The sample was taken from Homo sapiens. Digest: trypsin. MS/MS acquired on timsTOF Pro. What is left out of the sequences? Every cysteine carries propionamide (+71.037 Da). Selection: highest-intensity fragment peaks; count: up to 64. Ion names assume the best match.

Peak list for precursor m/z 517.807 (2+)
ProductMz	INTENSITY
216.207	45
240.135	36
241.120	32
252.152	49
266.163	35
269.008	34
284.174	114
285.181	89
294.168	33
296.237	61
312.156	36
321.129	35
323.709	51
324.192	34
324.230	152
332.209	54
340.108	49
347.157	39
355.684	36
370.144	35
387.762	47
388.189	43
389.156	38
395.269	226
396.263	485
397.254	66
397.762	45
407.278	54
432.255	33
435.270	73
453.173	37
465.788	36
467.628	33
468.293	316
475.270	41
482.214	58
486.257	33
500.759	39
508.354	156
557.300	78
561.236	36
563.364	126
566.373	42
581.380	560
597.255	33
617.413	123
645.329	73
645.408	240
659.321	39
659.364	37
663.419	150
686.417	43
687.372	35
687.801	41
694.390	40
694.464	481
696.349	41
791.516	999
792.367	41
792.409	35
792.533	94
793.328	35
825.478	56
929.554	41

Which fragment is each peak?
284.174 y2+; 397.254 y3+; 468.293 y4+; 581.380 y5+; 694.464 y6+; 791.516 y7+; 396.263 y7++; 266.163 y2-H2O+; 324.230 internal PLI; 395.269 internal APLI; 435.270 internal IAIH; 508.354 internal PLIAI; 645.408 internal PLIAIH

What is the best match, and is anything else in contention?
DGAPLIAIHK (high, 99%)